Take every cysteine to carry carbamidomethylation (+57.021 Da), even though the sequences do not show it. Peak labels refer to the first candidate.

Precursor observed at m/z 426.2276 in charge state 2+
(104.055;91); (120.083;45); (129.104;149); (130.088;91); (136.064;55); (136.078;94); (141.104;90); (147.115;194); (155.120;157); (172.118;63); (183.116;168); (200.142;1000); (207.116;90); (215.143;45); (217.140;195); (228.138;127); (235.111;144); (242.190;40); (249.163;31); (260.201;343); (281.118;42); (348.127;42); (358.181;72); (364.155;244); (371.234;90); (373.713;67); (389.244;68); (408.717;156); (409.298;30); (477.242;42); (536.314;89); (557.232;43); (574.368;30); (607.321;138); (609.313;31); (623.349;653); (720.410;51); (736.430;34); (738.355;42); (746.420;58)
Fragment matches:
147.12  y1 +K
260.20  y2 +L
607.32  y5 +TDM
720.41  y6 +I
130.09  y1-NH3
217.14  a2
104.06  immonium M
Top hit: MITDMLK (0.95)
Modified residues: none | Formula: C36H66N8O11S2 | Precursor mass error: +13.4 ppm | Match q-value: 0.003

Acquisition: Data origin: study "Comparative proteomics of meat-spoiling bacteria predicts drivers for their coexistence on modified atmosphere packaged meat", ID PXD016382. The protease used was trypsin. Run on Q Exactive HF-X, fragmented with HCD.